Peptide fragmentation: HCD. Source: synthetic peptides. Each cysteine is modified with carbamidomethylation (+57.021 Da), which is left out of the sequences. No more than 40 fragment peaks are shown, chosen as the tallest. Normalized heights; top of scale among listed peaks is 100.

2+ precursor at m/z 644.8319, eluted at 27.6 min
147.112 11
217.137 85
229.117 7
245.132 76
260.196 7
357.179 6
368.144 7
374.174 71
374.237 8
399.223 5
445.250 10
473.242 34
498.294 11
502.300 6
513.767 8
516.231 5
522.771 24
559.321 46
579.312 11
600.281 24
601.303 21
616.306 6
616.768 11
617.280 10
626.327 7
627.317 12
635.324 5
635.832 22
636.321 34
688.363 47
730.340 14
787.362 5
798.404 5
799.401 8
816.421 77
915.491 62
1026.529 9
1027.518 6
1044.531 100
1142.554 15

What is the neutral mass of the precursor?
The neutral mass is 1287.649 Da, from (m/z − 1.00728) × 2.

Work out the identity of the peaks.
147.112: y1 +K
260.196: y2 +L
374.237: y3 +N
502.300: y4 +Q
559.321: y5 +G
688.363: y6 +E
816.421: y7 +Q
915.491: y8 +V
1044.531: y9 +E
522.771: y9++
579.312: y10++ +I
245.132: b2 +MI
374.174: b3 +E
473.242: b4 +V
601.303: b5 +Q
730.340: b6 +E
787.362: b7 +G
1142.554: b10 +QNL
798.404: y7-H2O
799.401: y7-NH3
1026.529: y9-H2O
1027.518: y9-NH3
513.767: y9-H2O++
217.137: a2
445.250: a4
635.832: precursor-H2O++
636.321: precursor-NH3++
229.117: int(EV)
357.179: int(EVQ)

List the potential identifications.
MIEVQEGQNLK
Estimated confidence: 99%

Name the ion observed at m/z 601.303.
The ion observed at m/z 601.303 is b5. It represents the first 5 residues (MIEVQ), charge 1+.

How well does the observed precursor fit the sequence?
Calculated m/z 644.8319 implies an error of 0.0 ppm.

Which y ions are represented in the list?
y1, y2, y3, y4, y5, y6, y7, y8, y9 and y10.